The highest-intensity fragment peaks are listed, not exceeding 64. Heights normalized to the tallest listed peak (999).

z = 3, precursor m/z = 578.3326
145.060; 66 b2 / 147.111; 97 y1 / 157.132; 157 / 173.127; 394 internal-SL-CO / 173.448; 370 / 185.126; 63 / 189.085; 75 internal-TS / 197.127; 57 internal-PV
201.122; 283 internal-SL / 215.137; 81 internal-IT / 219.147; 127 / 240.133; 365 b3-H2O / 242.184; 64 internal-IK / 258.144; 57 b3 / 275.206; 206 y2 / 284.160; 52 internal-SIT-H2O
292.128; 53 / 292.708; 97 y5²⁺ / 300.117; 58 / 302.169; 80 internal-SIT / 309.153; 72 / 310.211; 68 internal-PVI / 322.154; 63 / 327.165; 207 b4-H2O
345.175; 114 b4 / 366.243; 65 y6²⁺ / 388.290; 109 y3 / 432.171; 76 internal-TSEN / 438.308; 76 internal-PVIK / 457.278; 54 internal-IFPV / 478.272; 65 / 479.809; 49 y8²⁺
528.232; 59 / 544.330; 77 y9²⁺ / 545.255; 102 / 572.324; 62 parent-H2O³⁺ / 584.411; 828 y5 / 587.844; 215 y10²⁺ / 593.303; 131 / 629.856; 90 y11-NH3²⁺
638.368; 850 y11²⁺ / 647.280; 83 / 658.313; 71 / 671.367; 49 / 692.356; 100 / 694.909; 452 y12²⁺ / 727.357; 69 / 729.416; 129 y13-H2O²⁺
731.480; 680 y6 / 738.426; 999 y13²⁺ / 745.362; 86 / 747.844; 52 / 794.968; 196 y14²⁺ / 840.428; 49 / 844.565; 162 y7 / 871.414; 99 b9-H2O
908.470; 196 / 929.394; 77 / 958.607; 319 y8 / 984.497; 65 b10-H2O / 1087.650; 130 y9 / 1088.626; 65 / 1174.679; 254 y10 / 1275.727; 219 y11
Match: GSLSITSENIFPVIKK, 99%
Modified residues: none; Theoretical neutral mass: 1731.9771 Da; Bonds covered: 13 of 15; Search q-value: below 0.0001

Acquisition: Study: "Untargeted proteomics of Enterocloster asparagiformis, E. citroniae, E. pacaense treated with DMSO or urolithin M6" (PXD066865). Experimental condition: material: cell lysate; treatment: vehicle (DMSO); time: 4 h. Peptides were generated by digestion with trypsin. MS/MS acquired on Orbitrap Fusion.